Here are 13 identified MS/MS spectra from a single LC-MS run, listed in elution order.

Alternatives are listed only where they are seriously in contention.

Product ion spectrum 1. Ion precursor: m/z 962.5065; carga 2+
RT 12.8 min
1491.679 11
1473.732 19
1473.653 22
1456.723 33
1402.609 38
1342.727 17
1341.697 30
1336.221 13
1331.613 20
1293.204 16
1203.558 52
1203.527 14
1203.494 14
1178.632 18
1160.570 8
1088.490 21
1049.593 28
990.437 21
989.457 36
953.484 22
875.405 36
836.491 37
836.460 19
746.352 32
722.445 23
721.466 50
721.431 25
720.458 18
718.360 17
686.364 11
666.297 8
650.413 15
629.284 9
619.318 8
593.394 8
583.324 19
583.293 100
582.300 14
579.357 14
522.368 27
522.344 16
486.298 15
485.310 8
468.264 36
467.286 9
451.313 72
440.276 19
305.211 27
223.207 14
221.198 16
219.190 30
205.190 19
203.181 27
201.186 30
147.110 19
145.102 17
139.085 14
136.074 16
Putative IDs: {"(+304.21)-YDYENVDAGAAK(+304.21)": 0.99}
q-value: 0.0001
Protein's organism: Arachis hypogaea
Peak labels:
imm(Y) 136.074
whole tag 305.211
a1 440.276
y1 451.313
b2 583.293
y3 593.394
y4 650.413
a3 718.360
b3 746.352
y6 836.491
b4 875.405
precursor-18^2 953.484
b5 989.457
y8 1049.593
y9 1178.632
b7 1203.558
b9 1331.613
y10 1341.697
y11 1456.723
b11 1473.653

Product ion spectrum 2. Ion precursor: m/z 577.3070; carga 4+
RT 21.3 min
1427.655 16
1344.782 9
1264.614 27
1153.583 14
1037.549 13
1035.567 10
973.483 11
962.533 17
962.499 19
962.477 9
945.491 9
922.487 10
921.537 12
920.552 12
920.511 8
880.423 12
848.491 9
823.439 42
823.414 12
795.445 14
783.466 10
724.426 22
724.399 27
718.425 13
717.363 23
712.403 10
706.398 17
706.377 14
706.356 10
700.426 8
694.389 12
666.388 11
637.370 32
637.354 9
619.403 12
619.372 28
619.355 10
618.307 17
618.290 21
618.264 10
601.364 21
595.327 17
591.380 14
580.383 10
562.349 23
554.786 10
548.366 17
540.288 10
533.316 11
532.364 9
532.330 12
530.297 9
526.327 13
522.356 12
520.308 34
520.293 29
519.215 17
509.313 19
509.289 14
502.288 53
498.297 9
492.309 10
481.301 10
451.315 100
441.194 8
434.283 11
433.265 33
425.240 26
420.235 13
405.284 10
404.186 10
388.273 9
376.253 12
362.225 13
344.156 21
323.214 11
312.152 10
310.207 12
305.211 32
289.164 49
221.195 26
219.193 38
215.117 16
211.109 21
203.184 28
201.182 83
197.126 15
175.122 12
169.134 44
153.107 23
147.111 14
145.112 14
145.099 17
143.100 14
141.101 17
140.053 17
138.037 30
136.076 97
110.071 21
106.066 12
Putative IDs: {"(+304.21)-QSVVEDPVIDPVSGEK(+304.21)": 0.99}
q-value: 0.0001
Protein's organism: Arachis hypogaea
Peak labels:
whole tag 305.211
a1 405.284
internal DPVI 425.240
b1 433.265
y1-17 434.283
y1 451.315
a2 492.309
b2-18 502.288
y7-18^2 509.289
b2 520.308
y2-18 562.349
a3 591.380
b3-18 601.364
b3 619.372
y3 637.370
b4-18 700.426
y4-18 706.398
y4 724.426
y6 920.552
b6-17 945.491
b6 962.499
y7 1035.567
y10 1344.782

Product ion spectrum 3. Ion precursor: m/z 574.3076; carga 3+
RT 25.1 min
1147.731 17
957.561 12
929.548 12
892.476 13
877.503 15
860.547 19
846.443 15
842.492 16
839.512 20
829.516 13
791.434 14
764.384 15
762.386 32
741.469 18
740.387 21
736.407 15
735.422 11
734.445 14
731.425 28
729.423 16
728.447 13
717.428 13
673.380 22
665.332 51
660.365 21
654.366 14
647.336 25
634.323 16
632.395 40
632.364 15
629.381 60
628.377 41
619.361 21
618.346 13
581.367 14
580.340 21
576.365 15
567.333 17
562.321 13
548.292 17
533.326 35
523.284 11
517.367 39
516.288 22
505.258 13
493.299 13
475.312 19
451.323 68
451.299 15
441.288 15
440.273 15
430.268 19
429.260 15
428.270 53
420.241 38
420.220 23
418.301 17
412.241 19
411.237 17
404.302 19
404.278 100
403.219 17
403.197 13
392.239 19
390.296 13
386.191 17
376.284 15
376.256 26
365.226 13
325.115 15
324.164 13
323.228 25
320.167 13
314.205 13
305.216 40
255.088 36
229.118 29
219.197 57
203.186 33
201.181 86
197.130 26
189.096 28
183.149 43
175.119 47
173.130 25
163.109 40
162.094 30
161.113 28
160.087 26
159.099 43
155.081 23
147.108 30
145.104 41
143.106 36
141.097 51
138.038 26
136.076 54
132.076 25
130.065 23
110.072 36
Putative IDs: {"(+304.21)-DTSGVAGTVLIPMR": 0.90}
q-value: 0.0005
Protein's organism: Arachis hypogaea
Peak labels:
y1 175.119
y3-17 386.191
a1 392.239
y3 403.219
b1 420.241
a2 493.299
y4 516.288
y5 629.381
b4-18 647.336
b4 665.332
y6 728.447
b7 892.476
y9 957.561

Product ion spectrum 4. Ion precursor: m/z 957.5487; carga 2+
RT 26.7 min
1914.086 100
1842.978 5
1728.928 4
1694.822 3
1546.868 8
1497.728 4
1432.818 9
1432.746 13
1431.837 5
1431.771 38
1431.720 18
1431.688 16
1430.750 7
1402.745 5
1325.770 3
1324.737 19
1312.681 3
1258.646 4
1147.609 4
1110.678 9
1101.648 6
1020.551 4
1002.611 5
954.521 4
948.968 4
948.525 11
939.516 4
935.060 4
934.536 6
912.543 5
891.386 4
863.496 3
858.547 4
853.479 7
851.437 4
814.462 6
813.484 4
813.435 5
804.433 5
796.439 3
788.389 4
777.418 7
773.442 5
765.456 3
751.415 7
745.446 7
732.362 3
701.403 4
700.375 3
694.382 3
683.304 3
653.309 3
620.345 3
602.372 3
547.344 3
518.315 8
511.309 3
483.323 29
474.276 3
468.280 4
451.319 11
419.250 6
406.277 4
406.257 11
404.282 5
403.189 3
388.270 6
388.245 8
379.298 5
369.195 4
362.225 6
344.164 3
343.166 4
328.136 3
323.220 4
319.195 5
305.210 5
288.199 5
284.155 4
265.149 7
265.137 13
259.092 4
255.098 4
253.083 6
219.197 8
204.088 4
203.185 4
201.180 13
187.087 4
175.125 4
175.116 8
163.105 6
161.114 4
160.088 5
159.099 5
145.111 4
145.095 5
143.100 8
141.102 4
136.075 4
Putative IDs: {"(+304.21)-TPVSDVVVPNNSLLR": 0.90}
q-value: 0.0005
Peak labels:
y1 175.116
y2 288.199
whole tag 305.210
b1 406.257
b3 602.372
y7-17 796.439
b5 804.433
y7 813.435
y8 912.543
precursor-18^2 948.525
b8 1101.648
y10 1110.678
precursor 1914.086

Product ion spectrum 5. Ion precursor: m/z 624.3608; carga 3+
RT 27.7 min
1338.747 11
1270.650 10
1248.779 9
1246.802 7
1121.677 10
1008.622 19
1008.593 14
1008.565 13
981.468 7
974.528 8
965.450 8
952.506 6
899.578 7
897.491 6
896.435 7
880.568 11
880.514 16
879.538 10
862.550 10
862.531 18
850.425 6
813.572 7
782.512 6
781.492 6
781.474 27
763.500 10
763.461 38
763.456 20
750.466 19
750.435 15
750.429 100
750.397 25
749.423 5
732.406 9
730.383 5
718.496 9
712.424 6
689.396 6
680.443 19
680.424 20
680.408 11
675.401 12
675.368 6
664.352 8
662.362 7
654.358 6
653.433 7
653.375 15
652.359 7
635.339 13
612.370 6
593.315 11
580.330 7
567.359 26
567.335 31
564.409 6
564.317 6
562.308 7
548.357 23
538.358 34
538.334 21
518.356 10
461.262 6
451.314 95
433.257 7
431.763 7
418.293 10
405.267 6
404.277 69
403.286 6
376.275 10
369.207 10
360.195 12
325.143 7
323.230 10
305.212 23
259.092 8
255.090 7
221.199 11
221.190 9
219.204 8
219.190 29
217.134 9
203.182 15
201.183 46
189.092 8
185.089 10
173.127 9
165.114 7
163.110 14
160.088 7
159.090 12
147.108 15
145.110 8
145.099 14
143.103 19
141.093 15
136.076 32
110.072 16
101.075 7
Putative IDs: {"(+304.21)-VYITVQLPDSK(+304.21)": 0.99}
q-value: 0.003
Peak labels:
imm(Y) 136.076
whole tag 305.212
b1 404.277
y1 451.314
b2 567.335
y3 653.375
b3 680.424
y4-18 732.406
y4 750.429
b4-18 763.461
b4 781.474
b5-18 862.531
y6-17 974.528
b6 1008.593
b7 1121.677

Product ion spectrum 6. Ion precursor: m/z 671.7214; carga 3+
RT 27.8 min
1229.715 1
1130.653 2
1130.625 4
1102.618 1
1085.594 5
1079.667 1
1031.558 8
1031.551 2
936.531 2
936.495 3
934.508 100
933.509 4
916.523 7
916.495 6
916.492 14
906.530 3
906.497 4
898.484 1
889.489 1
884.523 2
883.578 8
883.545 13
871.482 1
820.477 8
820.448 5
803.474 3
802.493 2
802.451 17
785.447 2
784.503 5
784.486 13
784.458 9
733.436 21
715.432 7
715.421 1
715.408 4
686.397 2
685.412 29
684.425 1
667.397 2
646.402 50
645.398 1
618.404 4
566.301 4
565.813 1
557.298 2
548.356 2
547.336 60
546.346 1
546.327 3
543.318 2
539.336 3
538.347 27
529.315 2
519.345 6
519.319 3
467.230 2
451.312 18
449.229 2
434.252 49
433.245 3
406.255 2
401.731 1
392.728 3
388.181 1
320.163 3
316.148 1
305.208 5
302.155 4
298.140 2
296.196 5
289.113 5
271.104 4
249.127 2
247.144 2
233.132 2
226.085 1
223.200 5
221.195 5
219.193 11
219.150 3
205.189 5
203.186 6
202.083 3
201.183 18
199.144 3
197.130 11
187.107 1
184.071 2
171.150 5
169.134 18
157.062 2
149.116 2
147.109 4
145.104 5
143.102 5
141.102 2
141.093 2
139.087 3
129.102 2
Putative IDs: {"(+304.21)-EIVSSNPVVVFSK(+304.21)": 0.99}
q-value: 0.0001
Protein's organism: Arachis hypogaea
Peak labels:
internal VS 187.107
internal VV 199.144
internal VF 247.144
internal SSN 289.113
internal PVV 296.196
whole tag 305.208
internal VSSN 388.181
a1 406.255
b1 434.252
y1 451.312
a2 519.345
y2 538.347
b2 547.336
a3 618.404
b3 646.402
y3-18 667.397
y3 685.412
b4-18 715.432
b4 733.436
y4 784.486
b5-18 802.451
b5 820.477
y5 883.545
b6-18 916.495
b6 934.508
b7 1031.558
y7 1079.667
b8 1130.625

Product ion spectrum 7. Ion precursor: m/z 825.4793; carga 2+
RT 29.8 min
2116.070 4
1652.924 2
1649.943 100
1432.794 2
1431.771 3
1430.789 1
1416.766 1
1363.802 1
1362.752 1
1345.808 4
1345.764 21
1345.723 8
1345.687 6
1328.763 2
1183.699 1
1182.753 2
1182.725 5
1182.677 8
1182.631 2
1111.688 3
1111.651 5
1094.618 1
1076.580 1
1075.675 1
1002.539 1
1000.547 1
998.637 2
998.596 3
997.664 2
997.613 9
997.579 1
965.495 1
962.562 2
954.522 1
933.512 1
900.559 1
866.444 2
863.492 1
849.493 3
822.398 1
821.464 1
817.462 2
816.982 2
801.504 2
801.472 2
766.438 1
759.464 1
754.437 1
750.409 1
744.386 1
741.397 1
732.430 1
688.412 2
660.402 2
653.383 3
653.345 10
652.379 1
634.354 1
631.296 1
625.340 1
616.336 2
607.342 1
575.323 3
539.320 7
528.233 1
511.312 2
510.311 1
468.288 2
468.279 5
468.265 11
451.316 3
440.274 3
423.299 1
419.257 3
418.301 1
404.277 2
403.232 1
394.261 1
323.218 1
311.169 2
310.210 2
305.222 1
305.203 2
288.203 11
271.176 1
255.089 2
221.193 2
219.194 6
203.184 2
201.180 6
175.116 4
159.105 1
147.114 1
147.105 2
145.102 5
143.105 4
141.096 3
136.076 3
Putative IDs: {"(+304.21)-YANPVLLSAEIR": 0.99}
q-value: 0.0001
Peak labels:
imm(Y) 136.076
y1 175.116
y2-17 271.176
y2 288.203
internal PVLL 423.299
a1 440.274
b1 468.279
a2 511.312
b2 539.320
y5 575.323
b3 653.345
y6 688.412
b4 750.409
y7 801.472
precursor-17^2 816.982
b5 849.493
y8 900.559
b6 962.562
y9 997.613
y10-17 1094.618
y10 1111.651
y11 1182.677
b10-17 1345.723
b10 1362.752

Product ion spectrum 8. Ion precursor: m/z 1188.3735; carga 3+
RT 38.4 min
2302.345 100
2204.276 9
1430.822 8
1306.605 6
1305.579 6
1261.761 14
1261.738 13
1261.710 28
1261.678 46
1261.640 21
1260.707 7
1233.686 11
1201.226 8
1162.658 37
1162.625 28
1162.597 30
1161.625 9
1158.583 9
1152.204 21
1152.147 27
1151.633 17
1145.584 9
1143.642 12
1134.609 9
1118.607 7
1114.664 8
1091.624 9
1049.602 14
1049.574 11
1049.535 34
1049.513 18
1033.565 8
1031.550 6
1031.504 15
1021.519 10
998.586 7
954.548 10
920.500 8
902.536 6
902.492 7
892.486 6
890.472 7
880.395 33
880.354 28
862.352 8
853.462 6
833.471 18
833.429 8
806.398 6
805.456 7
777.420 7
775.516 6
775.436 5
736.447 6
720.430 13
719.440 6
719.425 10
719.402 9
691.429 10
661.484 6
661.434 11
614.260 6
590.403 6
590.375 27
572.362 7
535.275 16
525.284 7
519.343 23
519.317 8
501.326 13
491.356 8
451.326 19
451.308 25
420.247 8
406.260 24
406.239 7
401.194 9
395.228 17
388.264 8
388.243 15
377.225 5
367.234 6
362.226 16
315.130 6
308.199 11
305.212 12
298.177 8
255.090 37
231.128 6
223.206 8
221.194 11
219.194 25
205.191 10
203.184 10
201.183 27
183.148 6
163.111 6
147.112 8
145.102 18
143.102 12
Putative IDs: {"(+304.21)-TLAENSELVPPLSPGQEIIRPIENPIK(+304.21)": 0.90}
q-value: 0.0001
Peak labels:
internal PLS 298.177
whole tag 305.212
internal PPL 308.199
internal AEN 315.130
internal PPLS 395.228
b1 406.260
y1 451.326
a2 491.356
b2-18 501.326
b2 519.343
b3-18 572.362
b3 590.375
a4 691.429
b4 719.425
b5 833.471
b6-18 902.492
b6 920.500
y14^2 954.548
b7-18 1031.550
b7 1049.535
y7 1114.664
b8-17 1145.584
b8 1162.625
y19^2 1201.226
b9 1261.710
y18 2302.345

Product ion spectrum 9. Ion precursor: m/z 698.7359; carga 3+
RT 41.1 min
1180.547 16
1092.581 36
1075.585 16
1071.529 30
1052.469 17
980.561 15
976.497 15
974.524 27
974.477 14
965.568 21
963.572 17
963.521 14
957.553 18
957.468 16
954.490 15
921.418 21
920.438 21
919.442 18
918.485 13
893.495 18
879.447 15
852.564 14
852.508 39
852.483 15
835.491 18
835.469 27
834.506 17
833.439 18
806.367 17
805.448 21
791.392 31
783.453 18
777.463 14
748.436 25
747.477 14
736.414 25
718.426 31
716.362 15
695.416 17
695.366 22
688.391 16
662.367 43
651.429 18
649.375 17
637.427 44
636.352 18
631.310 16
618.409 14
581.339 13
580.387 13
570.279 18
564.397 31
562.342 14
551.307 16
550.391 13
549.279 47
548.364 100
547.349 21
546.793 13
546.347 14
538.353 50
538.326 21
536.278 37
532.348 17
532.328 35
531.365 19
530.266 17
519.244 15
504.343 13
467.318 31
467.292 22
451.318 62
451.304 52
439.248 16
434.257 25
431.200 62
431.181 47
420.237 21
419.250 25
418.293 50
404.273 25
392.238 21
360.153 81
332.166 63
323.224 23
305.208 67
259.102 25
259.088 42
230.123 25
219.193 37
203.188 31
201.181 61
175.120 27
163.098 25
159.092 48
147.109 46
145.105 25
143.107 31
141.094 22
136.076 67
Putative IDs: {"(+304.21)-SGISSVQELLDIPK(+304.21)": 0.90}
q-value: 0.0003
Peak labels:
whole tag 305.208
b1 392.238
y1 451.318
y2 548.364
b3 562.342
b4 649.375
b5 736.414
b6 835.491
b7 963.521
b8 1092.581

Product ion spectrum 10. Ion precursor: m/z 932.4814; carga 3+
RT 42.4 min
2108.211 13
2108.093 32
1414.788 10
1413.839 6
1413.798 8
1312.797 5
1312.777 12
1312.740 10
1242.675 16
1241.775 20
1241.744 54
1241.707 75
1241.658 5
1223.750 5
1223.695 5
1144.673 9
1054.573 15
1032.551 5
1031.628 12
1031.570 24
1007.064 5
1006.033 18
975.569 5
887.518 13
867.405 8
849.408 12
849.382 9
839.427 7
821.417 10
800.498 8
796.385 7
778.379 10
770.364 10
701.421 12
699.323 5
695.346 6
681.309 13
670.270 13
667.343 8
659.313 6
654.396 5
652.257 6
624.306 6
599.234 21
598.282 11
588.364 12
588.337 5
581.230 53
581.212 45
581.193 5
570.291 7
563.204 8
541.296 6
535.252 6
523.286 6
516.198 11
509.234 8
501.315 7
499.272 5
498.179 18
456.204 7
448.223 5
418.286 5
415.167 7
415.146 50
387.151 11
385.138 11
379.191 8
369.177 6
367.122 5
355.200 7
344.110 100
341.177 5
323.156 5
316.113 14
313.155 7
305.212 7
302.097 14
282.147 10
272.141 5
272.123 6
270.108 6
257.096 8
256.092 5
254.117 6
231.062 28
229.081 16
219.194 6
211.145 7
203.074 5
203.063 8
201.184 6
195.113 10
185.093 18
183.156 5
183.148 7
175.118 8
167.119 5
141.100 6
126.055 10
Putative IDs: {"(+42.01)-ADDATTAPPPSSSAATAPLGSSVISLVNR": 0.99}
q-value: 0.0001
Peak labels:
y1 175.118
b2 229.081
internal PSS 272.123
internal DDA 302.097
a3 316.113
b3 344.110
internal PPSS 369.177
a4 387.151
b4 415.146
internal PPSSS 456.204
b5-18 498.179
y4 501.315
b5 516.198
internal PLGSSV 541.296
y5 588.337
b6-18 599.234
b7-18 670.270
y6 701.421
y7 800.498
y8 887.518
y21^2 1006.033
y10 1031.570
y22^2 1054.573
y11 1144.673
y12-18 1223.695
y12 1241.707
y13 1312.777
y14 1413.798
y22 2108.093

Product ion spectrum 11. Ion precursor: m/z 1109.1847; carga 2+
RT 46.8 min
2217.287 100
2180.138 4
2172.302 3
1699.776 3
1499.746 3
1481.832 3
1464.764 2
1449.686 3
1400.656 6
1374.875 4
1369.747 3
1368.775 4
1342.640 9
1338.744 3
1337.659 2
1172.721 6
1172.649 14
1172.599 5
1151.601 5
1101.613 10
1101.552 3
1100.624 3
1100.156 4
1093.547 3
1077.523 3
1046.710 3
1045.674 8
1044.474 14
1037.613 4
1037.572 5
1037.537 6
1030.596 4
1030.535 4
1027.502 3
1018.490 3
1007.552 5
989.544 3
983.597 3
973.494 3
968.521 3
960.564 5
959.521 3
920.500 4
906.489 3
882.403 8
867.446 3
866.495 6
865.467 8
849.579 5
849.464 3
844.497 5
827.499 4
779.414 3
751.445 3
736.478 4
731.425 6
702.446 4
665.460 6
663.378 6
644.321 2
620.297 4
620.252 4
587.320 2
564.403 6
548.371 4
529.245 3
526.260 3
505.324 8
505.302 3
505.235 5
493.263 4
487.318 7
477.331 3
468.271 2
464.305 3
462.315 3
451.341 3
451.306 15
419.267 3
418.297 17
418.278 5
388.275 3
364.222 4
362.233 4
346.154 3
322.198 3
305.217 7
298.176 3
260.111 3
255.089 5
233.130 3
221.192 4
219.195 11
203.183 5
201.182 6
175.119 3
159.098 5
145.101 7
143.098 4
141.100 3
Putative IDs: {"(+304.21)-LSPELDAAAPVLATLK(+304.21)": 0.99}
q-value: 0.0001
Peak labels:
b1 418.297
a2 477.331
b2-18 487.318
b2 505.324
y2 564.403
y3 665.460
b4 731.425
y4 736.478
b5 844.497
y5 849.579
b6 959.521
y7 1045.674
precursor-18^2 1100.156
b8 1101.613
b9 1172.649
b11 1368.775
b12 1481.832

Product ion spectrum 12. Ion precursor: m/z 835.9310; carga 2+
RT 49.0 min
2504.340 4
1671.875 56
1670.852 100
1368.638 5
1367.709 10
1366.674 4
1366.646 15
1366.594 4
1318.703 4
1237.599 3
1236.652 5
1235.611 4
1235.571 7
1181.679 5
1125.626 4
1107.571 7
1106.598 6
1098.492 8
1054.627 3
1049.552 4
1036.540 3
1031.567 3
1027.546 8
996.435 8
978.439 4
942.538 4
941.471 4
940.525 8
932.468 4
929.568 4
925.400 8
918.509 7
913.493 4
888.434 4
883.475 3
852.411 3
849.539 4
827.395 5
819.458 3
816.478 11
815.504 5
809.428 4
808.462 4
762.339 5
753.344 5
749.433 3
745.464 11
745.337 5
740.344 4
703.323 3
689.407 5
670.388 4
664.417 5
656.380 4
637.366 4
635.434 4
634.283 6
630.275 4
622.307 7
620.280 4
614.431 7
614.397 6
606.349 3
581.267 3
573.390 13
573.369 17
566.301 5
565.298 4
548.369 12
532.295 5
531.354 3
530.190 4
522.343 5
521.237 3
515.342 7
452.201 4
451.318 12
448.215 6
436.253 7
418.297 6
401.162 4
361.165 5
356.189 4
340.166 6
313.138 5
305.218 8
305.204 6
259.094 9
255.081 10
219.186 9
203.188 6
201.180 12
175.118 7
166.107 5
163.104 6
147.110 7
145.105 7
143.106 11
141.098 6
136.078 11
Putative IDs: {"(+304.21)-MEGMVMDLTLAR": 0.90}
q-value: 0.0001
Peak labels:
y1 175.118
b1 436.253
b2 565.298
y5 573.369
b3 622.307
y6-18 670.388
b4 753.344
b5 852.411
y8 918.509
y9 1049.552
b7 1098.492
y11 1235.611
precursor 1670.852

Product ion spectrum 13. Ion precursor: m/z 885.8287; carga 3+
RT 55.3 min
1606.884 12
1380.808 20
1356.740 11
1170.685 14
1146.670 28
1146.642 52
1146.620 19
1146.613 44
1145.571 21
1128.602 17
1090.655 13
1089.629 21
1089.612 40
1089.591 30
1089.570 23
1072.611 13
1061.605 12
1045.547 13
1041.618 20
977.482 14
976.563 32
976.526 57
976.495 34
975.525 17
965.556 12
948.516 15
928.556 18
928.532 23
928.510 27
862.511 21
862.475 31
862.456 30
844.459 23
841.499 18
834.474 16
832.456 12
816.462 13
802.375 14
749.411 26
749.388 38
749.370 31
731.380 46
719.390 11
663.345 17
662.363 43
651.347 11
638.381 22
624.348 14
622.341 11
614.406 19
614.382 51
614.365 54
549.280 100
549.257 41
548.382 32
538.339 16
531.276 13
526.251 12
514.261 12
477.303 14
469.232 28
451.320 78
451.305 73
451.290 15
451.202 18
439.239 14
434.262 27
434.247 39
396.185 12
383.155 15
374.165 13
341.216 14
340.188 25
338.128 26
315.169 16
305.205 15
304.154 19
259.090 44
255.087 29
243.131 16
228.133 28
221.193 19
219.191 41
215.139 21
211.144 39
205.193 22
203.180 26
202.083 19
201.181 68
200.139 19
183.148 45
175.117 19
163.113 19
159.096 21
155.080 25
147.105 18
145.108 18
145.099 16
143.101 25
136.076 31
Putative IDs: {"(+304.21)-EDISINLGPLEELSNLYK(+304.21)": 0.99}
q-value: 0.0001
Peak labels:
imm(Y) 136.076
internal PLE 340.188
internal INL 341.216
b1 434.262
y1 451.320
b2-18 531.276
b2 549.280
y2 614.382
b3 662.363
b4-18 731.380
b4 749.388
y4 841.499
b5-18 844.459
b5 862.475
y5 928.532
b6 976.526
y6 1041.618
a7 1061.605
b7 1089.612
b8-18 1128.602
b8 1146.620
y7 1170.685

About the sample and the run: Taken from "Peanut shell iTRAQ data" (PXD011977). organism=Arachis hypogaea. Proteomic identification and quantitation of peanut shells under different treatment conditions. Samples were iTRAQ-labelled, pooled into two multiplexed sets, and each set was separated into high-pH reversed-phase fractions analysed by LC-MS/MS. Recorded for this sample: run type: fraction series; material: shell; extract: high-pH reversed-phase peptide fraction; itraq channels: mixed treatment conditions. Proteolytic enzyme: trypsin. The data come from TripleTOF 5600.